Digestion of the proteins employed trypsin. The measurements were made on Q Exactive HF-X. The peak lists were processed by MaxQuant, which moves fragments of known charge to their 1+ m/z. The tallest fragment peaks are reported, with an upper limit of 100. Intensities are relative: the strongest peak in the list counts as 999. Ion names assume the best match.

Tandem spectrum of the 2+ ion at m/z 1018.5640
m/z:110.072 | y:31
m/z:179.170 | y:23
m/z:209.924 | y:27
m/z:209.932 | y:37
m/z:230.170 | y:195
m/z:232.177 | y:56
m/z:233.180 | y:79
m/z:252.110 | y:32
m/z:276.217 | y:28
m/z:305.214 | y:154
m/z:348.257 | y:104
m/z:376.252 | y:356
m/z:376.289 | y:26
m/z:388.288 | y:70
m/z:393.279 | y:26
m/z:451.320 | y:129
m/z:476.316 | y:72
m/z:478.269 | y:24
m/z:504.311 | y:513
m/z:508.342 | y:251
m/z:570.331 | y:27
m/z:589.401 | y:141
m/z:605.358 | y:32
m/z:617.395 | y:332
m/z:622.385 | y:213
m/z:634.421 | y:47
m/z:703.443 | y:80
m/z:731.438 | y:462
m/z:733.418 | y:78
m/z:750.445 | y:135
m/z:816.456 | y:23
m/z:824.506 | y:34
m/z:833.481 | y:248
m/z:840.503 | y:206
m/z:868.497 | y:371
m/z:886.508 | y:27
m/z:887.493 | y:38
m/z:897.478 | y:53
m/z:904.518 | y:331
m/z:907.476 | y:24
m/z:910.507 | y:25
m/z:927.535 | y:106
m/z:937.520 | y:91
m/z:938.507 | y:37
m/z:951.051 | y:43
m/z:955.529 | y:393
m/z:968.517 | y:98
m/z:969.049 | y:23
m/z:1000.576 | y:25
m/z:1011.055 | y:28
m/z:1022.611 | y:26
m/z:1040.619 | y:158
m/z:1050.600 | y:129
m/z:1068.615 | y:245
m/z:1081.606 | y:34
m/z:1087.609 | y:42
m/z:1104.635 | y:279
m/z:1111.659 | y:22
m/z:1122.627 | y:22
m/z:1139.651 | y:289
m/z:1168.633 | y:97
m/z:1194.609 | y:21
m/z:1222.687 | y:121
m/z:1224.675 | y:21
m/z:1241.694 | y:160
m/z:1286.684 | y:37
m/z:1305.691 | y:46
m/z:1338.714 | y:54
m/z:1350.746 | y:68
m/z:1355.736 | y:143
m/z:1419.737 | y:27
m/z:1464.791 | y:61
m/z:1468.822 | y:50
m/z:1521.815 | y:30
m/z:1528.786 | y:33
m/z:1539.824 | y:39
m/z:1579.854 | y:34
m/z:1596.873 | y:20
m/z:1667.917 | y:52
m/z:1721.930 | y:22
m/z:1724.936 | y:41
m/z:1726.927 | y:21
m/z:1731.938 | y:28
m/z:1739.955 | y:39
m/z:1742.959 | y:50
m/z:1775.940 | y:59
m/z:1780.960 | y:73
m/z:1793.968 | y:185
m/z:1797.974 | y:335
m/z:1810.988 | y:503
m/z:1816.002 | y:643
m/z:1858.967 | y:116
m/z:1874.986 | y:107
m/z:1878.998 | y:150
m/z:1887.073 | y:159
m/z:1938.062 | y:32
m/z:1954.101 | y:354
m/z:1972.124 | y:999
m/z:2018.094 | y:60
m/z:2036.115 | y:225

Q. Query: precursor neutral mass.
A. 2035.113 Da [(m/z − 1.00728) × 2].

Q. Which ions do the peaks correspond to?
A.
y1+: 451.320
y2+: 508.342
y3+: 622.385
y4+: 750.445
y5+: 897.478
y6+: 968.517
y7+: 1081.606
y8+: 1168.633
y9+: 1305.691
y10+: 1419.737
b1+: 376.252
b2+: 504.311
b3+: 617.395
b4+: 731.438
b5+: 868.497
b6+: 955.529
b6++: 478.269
b7+: 1068.615
b8+: 1139.651
b8++: 570.331
b9+: 1286.684
b11+: 1528.786
y3-NH3+: 605.358
y4-NH3+: 733.418
y5-CH4SO+: 833.481
y6-CH4SO+: 904.518
y8-CH4SO+: 1104.635
y9-CH4SO+: 1241.694
y10-CH4SO+: 1355.736
y11-CH4SO+: 1468.822
y12-CH4SO+: 1596.873
b6-H2O+: 937.520
b6-NH3+: 938.507
b7-H2O+: 1050.600
b8-NH3+: 1122.627
b9-CH4SO+: 1222.687
b10-CH4SO+: 1350.746
b11-CH4SO+: 1464.791
b12-CH4SO+: 1521.815
a1+: 348.257
a2+: 476.316
a3+: 589.401
a4+: 703.443
a5+: 840.503
a6+: 927.535
a7+: 1040.619
a8+: 1111.659
precursor+: 2036.115
immonium H: 110.072
whole tag: 305.214

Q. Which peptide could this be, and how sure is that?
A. (+304.21)-AQINHSIAM(+15.99)QNGK(+304.21) (confidence 0.99)